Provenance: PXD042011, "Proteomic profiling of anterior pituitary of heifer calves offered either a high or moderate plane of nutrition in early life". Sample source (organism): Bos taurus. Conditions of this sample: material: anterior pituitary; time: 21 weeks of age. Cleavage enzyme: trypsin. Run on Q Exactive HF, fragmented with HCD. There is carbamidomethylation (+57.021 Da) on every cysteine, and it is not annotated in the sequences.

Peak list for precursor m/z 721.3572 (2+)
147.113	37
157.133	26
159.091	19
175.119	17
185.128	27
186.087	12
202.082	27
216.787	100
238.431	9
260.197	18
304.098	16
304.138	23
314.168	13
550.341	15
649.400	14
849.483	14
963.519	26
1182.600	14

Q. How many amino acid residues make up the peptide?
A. The peptide is 12 residues long.

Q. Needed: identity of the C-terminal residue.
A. Arginine, symbol R.

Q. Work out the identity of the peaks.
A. y1 175.12, y4 550.34, y5 649.40, y7 849.48, y8 963.52, b2 202.08

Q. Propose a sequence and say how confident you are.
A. SNNYNEAVYLVR (very high)

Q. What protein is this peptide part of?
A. Nuclear cap binding protein subunit 1 (NCBP1, A0AAA9RYB6), residues 122 to 133.

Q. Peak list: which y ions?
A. y1, y4, y5, y7 and y8.

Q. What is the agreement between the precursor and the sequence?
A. Calculated m/z: 721.3571; error: +0.1 ppm.